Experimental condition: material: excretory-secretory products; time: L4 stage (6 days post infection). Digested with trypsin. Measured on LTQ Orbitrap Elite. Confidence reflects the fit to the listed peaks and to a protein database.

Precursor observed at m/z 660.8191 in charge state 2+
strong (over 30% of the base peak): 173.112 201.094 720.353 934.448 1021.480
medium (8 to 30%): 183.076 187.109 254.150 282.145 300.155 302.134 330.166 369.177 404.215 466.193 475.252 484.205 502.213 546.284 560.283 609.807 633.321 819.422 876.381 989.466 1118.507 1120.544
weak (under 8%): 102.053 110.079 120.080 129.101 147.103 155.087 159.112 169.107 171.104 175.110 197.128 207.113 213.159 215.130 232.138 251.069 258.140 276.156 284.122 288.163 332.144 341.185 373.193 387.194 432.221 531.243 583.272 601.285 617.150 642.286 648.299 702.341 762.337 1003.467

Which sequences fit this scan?
EAVSDVSSAAQEK (very strong, 99%)

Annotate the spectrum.
102.053 is a1; 129.101 is y1-18; 159.112 is internal VS-28; 183.076 is b2-18; 187.109 is internal VS; 276.156 is y2; 282.145 is b3-18; 284.122 is internal VSD-18; 300.155 is b3; 302.134 is internal VSD; 369.177 is b4-18; 404.215 is y3; 475.252 is y4; 484.205 is b5-18; 502.213 is b5; 546.284 is y5; 583.272 is b6-18; 601.285 is b6; 633.321 is y6; 702.341 is y7-18; 720.353 is y7; 819.422 is y8; 934.448 is y9; 1003.467 is y10-18; 1021.480 is y10; 1120.544 is y11